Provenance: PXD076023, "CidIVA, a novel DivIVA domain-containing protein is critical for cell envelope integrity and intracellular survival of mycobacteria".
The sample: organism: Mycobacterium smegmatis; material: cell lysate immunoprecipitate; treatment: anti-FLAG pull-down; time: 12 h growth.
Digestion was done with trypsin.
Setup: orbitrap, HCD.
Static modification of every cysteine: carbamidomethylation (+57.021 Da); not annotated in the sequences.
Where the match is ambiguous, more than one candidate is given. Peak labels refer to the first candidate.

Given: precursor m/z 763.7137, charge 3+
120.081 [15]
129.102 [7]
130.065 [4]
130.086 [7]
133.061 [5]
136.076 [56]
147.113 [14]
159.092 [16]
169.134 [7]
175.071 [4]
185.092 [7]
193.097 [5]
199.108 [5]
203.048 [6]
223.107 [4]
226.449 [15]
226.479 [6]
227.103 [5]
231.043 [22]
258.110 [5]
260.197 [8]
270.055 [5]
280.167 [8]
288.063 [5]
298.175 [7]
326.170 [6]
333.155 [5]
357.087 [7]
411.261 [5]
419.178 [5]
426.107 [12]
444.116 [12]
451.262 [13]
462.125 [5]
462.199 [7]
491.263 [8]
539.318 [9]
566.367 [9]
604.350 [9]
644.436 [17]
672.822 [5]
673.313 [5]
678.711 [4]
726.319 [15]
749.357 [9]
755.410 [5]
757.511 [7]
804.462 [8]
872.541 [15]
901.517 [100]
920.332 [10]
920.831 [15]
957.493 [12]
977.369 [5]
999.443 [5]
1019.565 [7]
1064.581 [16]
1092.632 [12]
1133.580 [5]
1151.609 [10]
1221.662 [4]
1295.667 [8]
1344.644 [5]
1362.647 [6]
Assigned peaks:
m/z 147.113: y1 +K
m/z 260.197: y2 +L
m/z 644.436: y6
m/z 757.511: y7 +L
m/z 872.541: y8 +D
m/z 1092.632: y10 +GY
m/z 1221.662: y11 +E
m/z 333.155: b3 +FGQ
m/z 462.199: b4 +E
m/z 129.102: y1-H2O
m/z 130.086: y1-NH3
m/z 120.081: immonium F
m/z 136.076: immonium Y
Rank 1: FGQEPGTYSTEGYDLGTILLK [probable, 90%]
PTMs: none; Intensity explained: 26%; Bond coverage: 9 of 20; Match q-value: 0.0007; Observed mass: 2288.119 Da; Residues whose order the peaks leave open: F1-Q3, P5-T10, G12-Y13, G16-L19